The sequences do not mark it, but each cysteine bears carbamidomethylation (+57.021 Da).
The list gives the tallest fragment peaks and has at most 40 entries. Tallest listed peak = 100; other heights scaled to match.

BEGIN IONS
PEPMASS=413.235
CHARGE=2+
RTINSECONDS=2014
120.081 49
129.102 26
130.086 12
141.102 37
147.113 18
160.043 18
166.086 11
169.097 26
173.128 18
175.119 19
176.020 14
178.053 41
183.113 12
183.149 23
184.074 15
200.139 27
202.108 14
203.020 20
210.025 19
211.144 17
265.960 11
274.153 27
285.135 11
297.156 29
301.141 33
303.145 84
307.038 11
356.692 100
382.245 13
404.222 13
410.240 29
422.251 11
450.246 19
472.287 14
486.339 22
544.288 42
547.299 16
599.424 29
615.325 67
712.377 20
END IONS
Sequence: LPAGAIHF
P(correct): 0.99
Alternative assignments: none close
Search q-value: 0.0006
Organism: Homo sapiens
Measured neutral mass: 824.455 Da
Peptide ends: one end was not made by the enzyme
Residues the ladder does not order: G4-A5
Interpreted peaks:
imm F: 120.081
internal PA-CO: 141.102
y1: 166.086
internal PA: 169.097
a2: 183.149
b2: 211.144
y2-H2O: 285.135
internal PAGA: 297.156
y2: 303.145
y7++: 356.692
a5: 382.245
b5: 410.240
y5: 544.288
internal PAGAIH: 547.299
y6: 615.325
y7: 712.377

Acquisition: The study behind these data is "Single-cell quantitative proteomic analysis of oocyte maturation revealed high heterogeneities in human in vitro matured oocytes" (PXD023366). The sample was obtained from Homo sapiens. Single oocytes lysed in RapiGest, reduced with DTT, alkylated with iodoacetamide, digested with trypsin, desalted on StageTips; label-free LC-MS/MS on a Q Exactive HF. Sample conditions: material: oocyte (single cell); time: germinal vesicle stage; treatment: none (immature). The proteins underwent trypsin digestion. The instrument was Q Exactive HF, and the fragmentation method was HCD.